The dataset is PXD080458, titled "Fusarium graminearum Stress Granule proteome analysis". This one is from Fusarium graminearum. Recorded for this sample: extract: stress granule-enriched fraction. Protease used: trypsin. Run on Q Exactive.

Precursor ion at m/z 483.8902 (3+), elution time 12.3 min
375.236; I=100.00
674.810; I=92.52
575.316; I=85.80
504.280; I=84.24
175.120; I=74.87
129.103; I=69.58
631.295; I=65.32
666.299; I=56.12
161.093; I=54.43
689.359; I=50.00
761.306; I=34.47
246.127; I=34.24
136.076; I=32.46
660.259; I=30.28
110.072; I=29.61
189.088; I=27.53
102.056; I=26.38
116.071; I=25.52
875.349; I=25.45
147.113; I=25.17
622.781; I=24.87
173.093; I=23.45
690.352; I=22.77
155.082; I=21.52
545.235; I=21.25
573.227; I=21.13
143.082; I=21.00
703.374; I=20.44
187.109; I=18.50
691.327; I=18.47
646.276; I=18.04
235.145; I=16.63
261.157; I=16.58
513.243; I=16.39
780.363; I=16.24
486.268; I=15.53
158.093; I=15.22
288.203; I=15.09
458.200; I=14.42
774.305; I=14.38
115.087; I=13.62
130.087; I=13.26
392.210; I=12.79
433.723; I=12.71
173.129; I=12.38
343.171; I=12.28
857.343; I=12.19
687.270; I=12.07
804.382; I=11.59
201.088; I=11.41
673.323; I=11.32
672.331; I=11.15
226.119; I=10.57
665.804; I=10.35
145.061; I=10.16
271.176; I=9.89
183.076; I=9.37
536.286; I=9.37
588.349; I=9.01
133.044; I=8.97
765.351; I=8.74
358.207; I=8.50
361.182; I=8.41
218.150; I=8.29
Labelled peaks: 175.120 (y1+ +R); 288.203 (y2+ +I); 375.236 (y3+ +S); 504.280 (y4+ +E); 575.316 (y5+ +A); 689.359 (y6+ +N); 804.382 (y7+ +D); 631.295 (y11++); 674.810 (y12++ +S); 189.088 (b2+ +TS); 646.276 (b6+); 761.306 (b7+ +D); 875.349 (b8+ +N); 158.093 (y1-NH3+); 271.176 (y2-NH3+); 358.207 (y3-NH3+); 486.268 (y4-H2O+); 672.331 (y6-NH3+); 622.781 (y11-NH3++); 665.804 (y12-H2O++); 666.299 (y12-NH3++); 513.243 (b5-H2O+); 857.343 (b8-H2O+); 573.227 (b11-NH3++); 161.093 (a2+); 145.061 (int. SG); 173.093 (int. AE-CO); 183.076 (int. AE-H2O); 201.088 (int. AE); 343.171 (int. GRE); 458.200 (int. GRED); 102.056 (imm(E))
Possible peptides:
1) TSGREDDNAESIR | 0.99
Mods: none
Calculated mass: 1448.6492 Da
Intensity explained: 63%
Bond coverage: 9 of 12
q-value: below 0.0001
Protein match: Uridylate kinase (FUG_LOCUS425948, A0A679NCY0)
Residues: 202-214
Measured neutral mass: 1448.649 Da
Order not fixed by the main ion series: G3-D6